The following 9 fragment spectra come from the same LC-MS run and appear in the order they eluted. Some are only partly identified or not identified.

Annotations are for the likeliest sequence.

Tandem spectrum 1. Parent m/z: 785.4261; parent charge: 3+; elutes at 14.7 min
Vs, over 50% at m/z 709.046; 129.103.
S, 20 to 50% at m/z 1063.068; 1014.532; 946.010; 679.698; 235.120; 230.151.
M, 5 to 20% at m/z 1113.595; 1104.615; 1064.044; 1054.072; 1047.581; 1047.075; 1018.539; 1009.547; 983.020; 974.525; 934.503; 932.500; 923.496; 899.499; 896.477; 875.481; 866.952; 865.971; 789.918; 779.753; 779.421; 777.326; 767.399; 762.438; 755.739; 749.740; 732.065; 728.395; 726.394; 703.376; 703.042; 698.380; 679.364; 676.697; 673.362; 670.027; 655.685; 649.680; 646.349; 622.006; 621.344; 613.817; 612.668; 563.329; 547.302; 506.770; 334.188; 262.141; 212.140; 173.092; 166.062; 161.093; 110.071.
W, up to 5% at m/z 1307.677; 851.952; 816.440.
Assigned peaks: 110.07 is H immonium | 161.09 is y2 | 212.14 is b2-H2O | 230.15 is b2 | 262.14 is y3 | 334.19 is int. PHV | 547.30 is int. PHVNV | 563.33 is b5 | 621.34 is b12++ | 676.70 is y20+++ | 709.05 is y21+++ | 728.40 is b14++ | 762.44 is y8 | 779.42 is prec-H2O+++ | 779.75 is prec-NH3+++ | 789.92 is y16++ | 816.44 is b8-NH3 | 896.48 is y18++ | 899.50 is y9 | 946.01 is y19++ | 1014.53 is y10 | 1047.08 is b20++ | 1047.58 is b20++ isotope | 1054.07 is y21-H2O++ | 1063.07 is y21++ | 1104.62 is b11 | 1113.60 is y11 | 1307.68 is y13
Suggested sequence: TKPHVNVGTIGHVDHGKTTLTAA (very high)
PTMs: none | Mass error: +2.6 ppm | Matched intensity: 49% | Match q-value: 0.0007 | Precursor neutral mass: 2353.256 Da | Cleavage: one end was not made by the enzyme

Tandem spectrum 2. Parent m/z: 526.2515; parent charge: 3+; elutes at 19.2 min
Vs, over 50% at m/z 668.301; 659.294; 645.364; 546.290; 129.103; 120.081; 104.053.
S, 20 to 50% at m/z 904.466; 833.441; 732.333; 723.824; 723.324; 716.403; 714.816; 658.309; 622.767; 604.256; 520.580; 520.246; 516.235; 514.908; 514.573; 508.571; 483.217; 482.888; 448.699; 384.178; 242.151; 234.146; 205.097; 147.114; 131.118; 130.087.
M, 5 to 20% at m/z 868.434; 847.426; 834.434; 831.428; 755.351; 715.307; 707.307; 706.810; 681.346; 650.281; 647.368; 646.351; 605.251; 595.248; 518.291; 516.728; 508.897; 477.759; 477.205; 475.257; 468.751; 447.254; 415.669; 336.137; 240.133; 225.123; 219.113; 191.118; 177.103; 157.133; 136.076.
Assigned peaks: 104.05 is M immonium | 129.10 is y1-H2O | 130.09 is y1-NH3 | 136.08 is Y immonium | 147.11 is y1 | 225.12 is b2-NH3 | 234.15 is y2 | 242.15 is b2 | 415.67 is y8-H2O++ | 447.25 is y5 | 448.70 is b7++ | 518.29 is y6 | 520.25 is prec-H2O+++ | 520.58 is prec-NH3+++ | 595.25 is y11-H2O++ | 604.26 is y11++ | 622.77 is b11++ | 659.29 is y12-H2O++ | 668.30 is y12++ | 681.35 is y7 | 706.81 is b13-H2O++ | 707.31 is b13-NH3++ | 723.32 is y13-H2O++ | 723.82 is y13-NH3++ | 732.33 is y13++
Suggested sequence: LQKIMDEYAGGVSK and a calcium ion in place of two protons (+37.947 Da), position not fixed by the fragments (high)
Precursor neutral mass: 1575.733 Da

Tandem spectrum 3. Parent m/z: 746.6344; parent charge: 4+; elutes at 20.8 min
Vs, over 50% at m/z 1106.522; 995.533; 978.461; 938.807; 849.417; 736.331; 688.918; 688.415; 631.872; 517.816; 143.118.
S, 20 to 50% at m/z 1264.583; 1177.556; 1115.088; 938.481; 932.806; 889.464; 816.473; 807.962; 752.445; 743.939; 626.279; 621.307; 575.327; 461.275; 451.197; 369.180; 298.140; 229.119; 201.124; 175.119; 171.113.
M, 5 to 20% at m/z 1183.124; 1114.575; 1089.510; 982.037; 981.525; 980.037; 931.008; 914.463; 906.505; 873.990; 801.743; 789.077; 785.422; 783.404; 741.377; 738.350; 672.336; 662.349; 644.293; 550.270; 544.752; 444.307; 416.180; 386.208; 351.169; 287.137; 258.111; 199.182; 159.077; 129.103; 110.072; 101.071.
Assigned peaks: 101.07 is Q immonium | 110.07 is H immonium | 143.12 is a2 | 171.11 is b2 | 175.12 is y1 | 444.31 is y3 | 461.28 is y7++ | 517.82 is y8++ | 575.33 is y9++ | 631.87 is y10++ | 688.42 is y11++ | 688.92 is y11++ isotope | 743.94 is y12-NH3++ | 752.45 is y12++ | 789.08 is y19+++ | 807.96 is y13-NH3++ | 816.47 is y13++ | 873.99 is y14++ | 889.46 is y22+++ | 931.01 is y15++ | 938.48 is y23+++ | 981.53 is y16++
Suggested sequence: GLM(ox)TTVH(ox)SYTNDQQILDLPHKDLRR (low)
Precursor neutral mass: 2982.508 Da

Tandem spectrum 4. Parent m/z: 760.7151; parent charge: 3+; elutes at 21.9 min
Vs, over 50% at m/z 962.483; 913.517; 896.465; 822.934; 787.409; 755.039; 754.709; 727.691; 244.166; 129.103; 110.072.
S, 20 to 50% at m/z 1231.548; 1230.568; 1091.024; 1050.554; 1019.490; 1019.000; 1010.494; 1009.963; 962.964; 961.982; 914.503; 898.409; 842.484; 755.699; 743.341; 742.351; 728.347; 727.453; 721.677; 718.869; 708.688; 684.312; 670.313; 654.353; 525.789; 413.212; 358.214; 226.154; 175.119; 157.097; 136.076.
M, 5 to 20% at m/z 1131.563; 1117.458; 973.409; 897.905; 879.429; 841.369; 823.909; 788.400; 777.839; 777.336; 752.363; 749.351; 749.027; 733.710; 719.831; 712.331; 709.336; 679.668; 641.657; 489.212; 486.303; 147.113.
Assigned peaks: 110.07 is H immonium | 129.10 is a2 | 147.11 is y1 | 157.10 is b2 | 226.15 is y2-H2O | 244.17 is y2 | 358.21 is y3 | 486.30 is y4 | 489.21 is b5 | 525.79 is y10++ | 654.35 is y13++ | 679.67 is y19+++ | 684.31 is b13++ | 718.87 is y14++ | 719.83 is b14++ | 727.45 is y7 | 727.69 is y21+++ | 754.71 is prec-H2O+++ | 755.04 is prec-NH3+++ | 777.34 is b15++ | 777.84 is b15++ isotope | 787.41 is y15++ | 822.93 is y16++ | 841.37 is b17++ | 842.48 is y8 | 896.47 is y17++ | 897.91 is b18++ | 898.41 is b18++ isotope | 913.52 is y9 | 961.98 is b19++ | 962.48 is b19++ isotope | 973.41 is b9 | 1009.96 is b20-H2O++ | 1010.49 is y19-NH3++ | 1019.00 is b20++ | 1050.55 is y10 | 1091.02 is y21++ | 1117.46 is b11 | 1230.57 is b12
Suggested sequence: VGSNMFAHESGIHADGALKNPK (very high)
PTMs: none | Mass error: +5.2 ppm | Matched intensity: 75% | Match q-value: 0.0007 | Precursor neutral mass: 2279.123 Da | Cleavage: one end was not made by the enzyme

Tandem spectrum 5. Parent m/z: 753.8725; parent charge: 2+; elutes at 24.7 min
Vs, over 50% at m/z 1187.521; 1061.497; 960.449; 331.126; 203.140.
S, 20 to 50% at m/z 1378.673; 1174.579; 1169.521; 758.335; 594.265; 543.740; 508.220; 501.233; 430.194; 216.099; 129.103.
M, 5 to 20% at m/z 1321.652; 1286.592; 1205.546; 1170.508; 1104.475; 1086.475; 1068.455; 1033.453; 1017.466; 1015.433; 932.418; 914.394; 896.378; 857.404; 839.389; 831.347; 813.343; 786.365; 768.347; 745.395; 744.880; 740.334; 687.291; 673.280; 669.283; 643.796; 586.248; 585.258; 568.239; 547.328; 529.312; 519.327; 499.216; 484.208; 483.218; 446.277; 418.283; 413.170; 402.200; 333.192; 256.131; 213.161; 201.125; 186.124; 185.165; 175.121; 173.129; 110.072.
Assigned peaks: 203.14 is y2 | 216.10 is b2 | 331.13 is b3 | 402.20 is a4 | 413.17 is b4-NH3 | 430.19 is b4 | 483.22 is b5-H2O | 484.21 is b5-NH3 | 501.23 is b5 | 673.28 is b7 | 813.34 is b9-H2O | 831.35 is b9 | 914.39 is b10-H2O | 1015.43 is b11-H2O | 1033.45 is b11 | 1086.48 is b12-H2O | 1104.48 is b12 | 1187.52 is b13-H2O | 1205.55 is b13 | 1286.59 is b14-H2O
Suggested sequence: TNDVAGDGTTTATVLA (very high)
PTMs: none | Mass error: +6.3 ppm | Matched intensity: 38% | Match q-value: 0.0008 | Precursor neutral mass: 1505.730 Da | Cleavage: one end was not made by the enzyme

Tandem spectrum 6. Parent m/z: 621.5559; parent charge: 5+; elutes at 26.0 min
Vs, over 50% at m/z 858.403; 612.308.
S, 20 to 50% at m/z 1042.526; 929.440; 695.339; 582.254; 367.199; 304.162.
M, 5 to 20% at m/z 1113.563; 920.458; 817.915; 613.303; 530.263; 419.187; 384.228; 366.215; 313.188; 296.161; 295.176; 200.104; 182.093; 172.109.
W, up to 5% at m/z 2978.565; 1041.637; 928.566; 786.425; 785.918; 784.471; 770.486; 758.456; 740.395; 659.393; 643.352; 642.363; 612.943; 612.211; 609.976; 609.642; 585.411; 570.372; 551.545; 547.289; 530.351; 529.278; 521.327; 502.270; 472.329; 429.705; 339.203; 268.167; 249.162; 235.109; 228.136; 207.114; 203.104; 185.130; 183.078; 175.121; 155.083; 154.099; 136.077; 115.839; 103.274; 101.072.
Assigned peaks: 136.08 is Y immonium | 172.11 is y3-NH3++ | 175.12 is y1 | 249.16 is a2 | 521.33 is y10++ | 530.35 is y5 | 642.36 is y6-NH3 | 659.39 is y6 | 758.46 is y7 | 928.57 is y9 | 1041.64 is y10
Suggested sequence: YINVTAITPTPLGEGKTTTTIGLVEGLGKR selected as M+3 (low)
Precursor neutral mass: 3102.743 Da (M+3 peak)

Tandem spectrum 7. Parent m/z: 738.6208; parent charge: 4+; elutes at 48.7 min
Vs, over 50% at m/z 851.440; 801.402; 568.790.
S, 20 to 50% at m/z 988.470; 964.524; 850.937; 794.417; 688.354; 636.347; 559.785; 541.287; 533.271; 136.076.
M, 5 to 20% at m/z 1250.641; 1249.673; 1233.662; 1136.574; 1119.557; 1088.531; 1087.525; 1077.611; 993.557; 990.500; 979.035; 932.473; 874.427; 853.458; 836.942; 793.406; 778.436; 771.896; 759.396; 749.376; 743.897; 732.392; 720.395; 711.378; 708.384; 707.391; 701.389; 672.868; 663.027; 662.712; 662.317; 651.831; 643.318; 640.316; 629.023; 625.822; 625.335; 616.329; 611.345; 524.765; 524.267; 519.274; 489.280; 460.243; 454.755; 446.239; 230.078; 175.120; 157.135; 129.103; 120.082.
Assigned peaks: 120.08 is F immonium | 136.08 is Y immonium | 175.12 is y1 | 230.08 is b2 | 524.27 is y5-NH3 | 541.29 is y5 | 643.32 is b11-NH3++ | 651.83 is b11++ | 688.35 is y6 | 708.38 is b12++ | 743.90 is b13++ | 749.38 is y20+++ | 759.40 is y7 | 801.40 is b14++ | 850.94 is b15++ | 851.44 is b15++ isotope | 874.43 is y8 | 932.47 is b16++ | 988.47 is y9 | 1087.53 is y10 | 1088.53 is y10 isotope
Suggested sequence: NDEKFARQLAELADVYVNDAFGTAHR selected as M+1 (very high)
PTMs: none | Matched intensity: 47% | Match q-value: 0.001 | Precursor neutral mass: 2950.454 Da (M+1 peak)

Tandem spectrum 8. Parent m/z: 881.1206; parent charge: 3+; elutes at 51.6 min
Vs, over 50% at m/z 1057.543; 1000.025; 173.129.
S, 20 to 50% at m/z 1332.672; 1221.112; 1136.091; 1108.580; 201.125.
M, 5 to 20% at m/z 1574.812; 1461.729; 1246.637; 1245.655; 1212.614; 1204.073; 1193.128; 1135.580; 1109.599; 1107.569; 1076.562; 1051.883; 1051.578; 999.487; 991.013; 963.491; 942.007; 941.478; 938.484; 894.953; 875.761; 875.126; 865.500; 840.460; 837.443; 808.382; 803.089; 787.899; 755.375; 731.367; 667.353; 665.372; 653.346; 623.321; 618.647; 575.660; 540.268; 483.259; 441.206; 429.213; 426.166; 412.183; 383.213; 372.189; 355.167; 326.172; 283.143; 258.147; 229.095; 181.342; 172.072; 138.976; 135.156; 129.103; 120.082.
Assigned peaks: 120.08 is F immonium | 172.07 is int. GN | 173.13 is a2 | 201.13 is b2 | 229.10 is int. GNG | 258.15 is b3 | 326.17 is int. DPI | 355.17 is b4-NH3 | 372.19 is b4 | 412.18 is b5-NH3 | 429.21 is b5 | 623.32 is y11++ | 665.37 is y5 | 731.37 is y13++ | 787.90 is y14++ | 837.44 is y15++ | 865.50 is y7 | 875.13 is prec-H2O+++ | 894.95 is y16++ | 963.49 is y8-NH3 | 991.01 is y18-H2O++ | 1000.03 is y18++ | 1051.58 is y9 | 1057.54 is y19++ | 1108.58 is y10 | 1135.58 is y21++ | 1136.09 is y21++ isotope | 1212.61 is y23-NH3++ | 1221.11 is y23++ | 1245.66 is y11 | 1332.67 is y12 | 1461.73 is y13 | 1574.81 is y14
Suggested sequence: SLGNGVDPIDVIESHGADSLRFMLV (very high)
PTMs: none | Mass error: +6.9 ppm | Matched intensity: 72% | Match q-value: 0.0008 | Precursor neutral mass: 2640.340 Da | Cleavage: one end was not made by the enzyme

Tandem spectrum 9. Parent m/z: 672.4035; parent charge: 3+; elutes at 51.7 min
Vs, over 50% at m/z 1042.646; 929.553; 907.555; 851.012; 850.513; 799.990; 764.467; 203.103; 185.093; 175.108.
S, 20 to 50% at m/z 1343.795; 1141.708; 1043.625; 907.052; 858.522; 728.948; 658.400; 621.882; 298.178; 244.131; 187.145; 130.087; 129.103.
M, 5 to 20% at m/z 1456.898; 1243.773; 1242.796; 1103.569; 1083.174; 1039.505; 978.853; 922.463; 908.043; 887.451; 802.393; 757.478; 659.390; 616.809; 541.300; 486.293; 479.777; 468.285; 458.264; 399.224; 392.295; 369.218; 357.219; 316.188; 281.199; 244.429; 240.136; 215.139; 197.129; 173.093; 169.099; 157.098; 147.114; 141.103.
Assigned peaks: none made
Suggested sequence: no reliable match
Precursor neutral mass: 2014.189 Da

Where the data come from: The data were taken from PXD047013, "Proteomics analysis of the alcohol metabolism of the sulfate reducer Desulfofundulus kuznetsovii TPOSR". Sample species: Desulfofundulus sp. TPOSR. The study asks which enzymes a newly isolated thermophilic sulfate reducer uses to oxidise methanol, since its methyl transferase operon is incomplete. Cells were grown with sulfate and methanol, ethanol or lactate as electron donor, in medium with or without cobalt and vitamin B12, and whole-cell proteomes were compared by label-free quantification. Sample details: strain: TPOSR (DSM 110707); genome: GCF_011393055.1; material: cells; treatment: lactate (20 mM) as electron donor; time: mid-exponential phase. The digestion used trypsin. Acquisition: HCD on Orbitrap Exploris 480.